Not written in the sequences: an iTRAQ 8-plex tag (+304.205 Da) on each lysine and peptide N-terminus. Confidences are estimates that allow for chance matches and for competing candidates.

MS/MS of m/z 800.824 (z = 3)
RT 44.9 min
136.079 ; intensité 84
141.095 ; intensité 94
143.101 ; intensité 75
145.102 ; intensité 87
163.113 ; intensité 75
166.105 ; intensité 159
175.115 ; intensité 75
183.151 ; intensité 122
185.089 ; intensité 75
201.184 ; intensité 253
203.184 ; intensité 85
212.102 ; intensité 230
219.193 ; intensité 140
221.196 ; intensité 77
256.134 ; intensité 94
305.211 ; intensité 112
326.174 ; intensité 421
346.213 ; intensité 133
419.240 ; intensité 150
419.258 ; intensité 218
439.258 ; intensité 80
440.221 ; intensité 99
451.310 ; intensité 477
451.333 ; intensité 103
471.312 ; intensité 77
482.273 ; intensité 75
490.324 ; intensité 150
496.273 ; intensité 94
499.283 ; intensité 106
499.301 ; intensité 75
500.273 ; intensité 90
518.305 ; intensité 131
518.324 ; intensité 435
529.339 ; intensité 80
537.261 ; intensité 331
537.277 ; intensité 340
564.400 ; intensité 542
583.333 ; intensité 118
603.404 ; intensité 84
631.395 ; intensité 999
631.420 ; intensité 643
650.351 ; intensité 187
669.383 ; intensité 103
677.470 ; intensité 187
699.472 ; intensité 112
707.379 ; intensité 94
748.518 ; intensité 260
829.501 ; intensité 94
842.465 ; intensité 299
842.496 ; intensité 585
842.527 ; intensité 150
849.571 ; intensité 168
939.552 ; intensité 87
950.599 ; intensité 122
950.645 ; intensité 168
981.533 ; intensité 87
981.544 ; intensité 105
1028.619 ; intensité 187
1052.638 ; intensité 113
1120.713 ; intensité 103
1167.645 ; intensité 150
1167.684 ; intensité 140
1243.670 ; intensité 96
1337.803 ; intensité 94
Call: NVIPNPLDLGITTAIIK
Estimated probability: 0.99
Mods: only the fixed ones
Molecular formula: C96[13C]14H190N26[15N]2O30
Monoisotopic mass: 2399.4613 Da
Bond coverage: 12 of 16
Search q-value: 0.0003
Protein: 4-vinyl reductase 4VR domain-containing protein (TEU_09060, A0A097QVG4)
Protein positions: 101-117
Species: Thermococcus eurythermalis
Measured neutral mass: 2399.450 Da
Order not shown by the fragments: P4-N5, G10-T12, A14-I15
What each peak is: 451.31 [y1], 564.40 [y2], 748.52 [y4], 849.57 [y5], 1120.71 [y8], 419.26 [b1], 518.32 [b2], 631.42 [b3], 842.50 [b5], 939.55 [b6], 1052.64 [b7], 1167.68 [b8], 490.32 [a2], 603.40 [a3], 496.27 [int PLDLG], 537.26 [int PNPLD], 650.35 [int PNPLDL], 305.21 [whole tag]

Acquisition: Organism: Thermococcus eurythermalis. Sample conditions: strain: A501; material: cells; medium: Thermococcales rich medium; genome: CP008887-CP008888. Digestion was done with trypsin. The mass spectrometer used for acquisition was TripleTOF 5600.